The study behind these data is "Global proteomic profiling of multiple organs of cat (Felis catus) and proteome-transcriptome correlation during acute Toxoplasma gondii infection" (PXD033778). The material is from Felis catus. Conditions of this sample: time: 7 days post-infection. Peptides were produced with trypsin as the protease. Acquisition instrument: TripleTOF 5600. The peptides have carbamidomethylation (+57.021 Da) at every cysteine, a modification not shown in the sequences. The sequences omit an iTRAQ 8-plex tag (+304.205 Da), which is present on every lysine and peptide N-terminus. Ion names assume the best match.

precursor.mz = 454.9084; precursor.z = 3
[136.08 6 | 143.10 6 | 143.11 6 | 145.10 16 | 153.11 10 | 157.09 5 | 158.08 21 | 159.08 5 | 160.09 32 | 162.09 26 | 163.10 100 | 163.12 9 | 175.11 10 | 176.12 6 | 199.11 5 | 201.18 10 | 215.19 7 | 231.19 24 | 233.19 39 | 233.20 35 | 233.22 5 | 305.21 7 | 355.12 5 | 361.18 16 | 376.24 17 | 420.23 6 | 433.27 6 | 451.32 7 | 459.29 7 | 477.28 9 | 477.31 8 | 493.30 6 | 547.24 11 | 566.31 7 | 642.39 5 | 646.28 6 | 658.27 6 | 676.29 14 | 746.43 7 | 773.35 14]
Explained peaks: 361.18 [y3]; 376.24 [b1]; 459.29 [b2-H2O]; 477.31 [b2]; 547.24 [y5]; 658.27 [y6-H2O]; 676.29 [y6]; 773.35 [y7]
Leading candidate: ATLPEADGER (prob. 0.99)
Modified residues: only the fixed ones
Monoisotopic mass: 1361.7094 Da
Intensity explained: 17%
Bonds covered: 6 of 9
Protein: Actinin alpha 2 (ACTN2, A0ABI7XGL5)
Protein's organism: Felis catus
Measured neutral mass: 1361.703 Da